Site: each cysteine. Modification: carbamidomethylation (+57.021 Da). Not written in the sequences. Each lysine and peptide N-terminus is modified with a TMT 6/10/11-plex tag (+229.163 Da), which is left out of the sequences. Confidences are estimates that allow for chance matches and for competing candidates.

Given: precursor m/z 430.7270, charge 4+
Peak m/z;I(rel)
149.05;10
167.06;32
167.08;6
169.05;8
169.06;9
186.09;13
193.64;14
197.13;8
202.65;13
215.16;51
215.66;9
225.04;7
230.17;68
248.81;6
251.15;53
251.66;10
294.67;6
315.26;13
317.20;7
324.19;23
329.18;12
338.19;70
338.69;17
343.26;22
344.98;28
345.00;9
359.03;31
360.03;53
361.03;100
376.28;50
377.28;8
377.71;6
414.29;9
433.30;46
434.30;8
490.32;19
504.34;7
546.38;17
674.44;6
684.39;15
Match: KPS[Phospho]PDS[Phospho]NK, probability 90%
Modifications: phosphorylation on S3 and phosphorylation on S6
Calculated mass: 1718.8614 Da
Precursor mass error: +10.2 ppm
Bonds covered: 4 of 7
Order not fixed by the main ion series: K1-P2, S3-D5
Peak identities: 376.28: y1, 490.32: y2, 684.39: b2, 329.18: y3^2, 674.44: y4-H3PO4

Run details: The analysed material came from Mus musculus. Experimental condition: strain: C57BL/6J; material: pancreatic islets. Fragments were measured at unit resolution, so match them within 0.5 m/z.